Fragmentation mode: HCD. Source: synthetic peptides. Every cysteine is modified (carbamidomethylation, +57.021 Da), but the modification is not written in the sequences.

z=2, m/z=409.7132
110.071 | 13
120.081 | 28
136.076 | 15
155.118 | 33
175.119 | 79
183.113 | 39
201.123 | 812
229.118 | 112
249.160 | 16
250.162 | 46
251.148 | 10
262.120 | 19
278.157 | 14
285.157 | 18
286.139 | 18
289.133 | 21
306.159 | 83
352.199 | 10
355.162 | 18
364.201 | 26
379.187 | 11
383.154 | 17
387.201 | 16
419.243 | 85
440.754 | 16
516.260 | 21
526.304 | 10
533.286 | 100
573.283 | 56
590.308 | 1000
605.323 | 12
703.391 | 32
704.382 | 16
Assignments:
590.308: y5
201.123: a2
229.118: b2
533.286: y4
419.243: y3
306.159: y2
175.119: y1
573.283: y5-17
703.391: y6
289.133: y2-17
516.260: y4-17
286.139: b3
285.157: LGN internal
383.154: b4-17
352.199: y6(2+)
First choice: DLGNLMR (almost certain)
PTMs: none
Monoisotopic mass: 817.4116 Da
Error: +0.3 ppm
Explained intensity: 87%
Order not shown by the fragments: none